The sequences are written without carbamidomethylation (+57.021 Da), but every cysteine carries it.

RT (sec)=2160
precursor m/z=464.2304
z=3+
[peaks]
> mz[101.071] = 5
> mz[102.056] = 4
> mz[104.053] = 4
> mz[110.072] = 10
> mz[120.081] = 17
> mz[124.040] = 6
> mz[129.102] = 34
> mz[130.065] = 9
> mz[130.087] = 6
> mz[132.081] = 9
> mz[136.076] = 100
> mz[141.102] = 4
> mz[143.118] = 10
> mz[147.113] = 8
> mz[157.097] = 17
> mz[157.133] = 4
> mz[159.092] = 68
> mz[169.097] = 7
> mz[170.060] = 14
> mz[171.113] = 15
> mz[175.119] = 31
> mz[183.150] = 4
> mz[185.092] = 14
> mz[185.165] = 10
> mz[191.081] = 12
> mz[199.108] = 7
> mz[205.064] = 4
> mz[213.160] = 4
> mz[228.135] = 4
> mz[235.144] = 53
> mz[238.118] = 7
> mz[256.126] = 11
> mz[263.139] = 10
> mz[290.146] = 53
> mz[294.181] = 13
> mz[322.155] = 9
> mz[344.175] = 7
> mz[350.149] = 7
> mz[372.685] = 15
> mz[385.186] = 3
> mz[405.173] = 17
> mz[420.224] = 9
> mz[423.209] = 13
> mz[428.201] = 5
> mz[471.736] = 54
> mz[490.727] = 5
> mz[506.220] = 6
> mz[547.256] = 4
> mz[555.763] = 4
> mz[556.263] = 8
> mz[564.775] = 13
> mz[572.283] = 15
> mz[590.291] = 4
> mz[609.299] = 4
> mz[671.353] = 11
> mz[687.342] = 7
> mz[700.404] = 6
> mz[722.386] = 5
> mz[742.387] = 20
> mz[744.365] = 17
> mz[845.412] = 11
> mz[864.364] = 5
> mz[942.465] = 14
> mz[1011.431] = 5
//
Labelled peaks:
y1 +R 175.119
y2 +D 290.146
y3 +N[Deamidated] 405.173
y5 +GK 590.291
y6 +P 687.342
y6²⁺ 344.175
y7 +G 744.365
y7²⁺ 372.685
y8 +T 845.412
y8²⁺ 423.209
y9 +P 942.465
y9²⁺ 471.736
y10²⁺ +W 564.775
b2 +VY 263.139
y5-H2O 572.283
y10-NH3²⁺ 556.263
a2 235.144
internal PT-CO 171.113
internal PT 199.108
internal YW-CO 322.155
internal YW 350.149
internal WPT 385.186
Imm-Y 136.076
Imm-W 159.092
Match: VYWPTGPGKN[Deamidated]DR
Probability: 0.99
Molecular formula: C63H91N17O19
Theoretical neutral mass: 1389.6677 Da
Precursor mass error: +1.2 ppm
Backbone bonds with an ion: 9 of 11
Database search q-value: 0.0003
Protein match: Oxidoreductase, aldo/keto reductase family (MXAN_6482, Q1CYB9)
Protein positions: 81-92
Protein's organism: Myxococcus xanthus
Neutral mass: 1389.669 Da
Residues whose order the peaks leave open: V1-Y2, G8-K9

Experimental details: This sample is of Myxococcus xanthus DK 1622 origin. Conditions of this sample: strain: DK1622 derivative. Peptides were generated by digestion with trypsin. These spectra were measured on Q Exactive.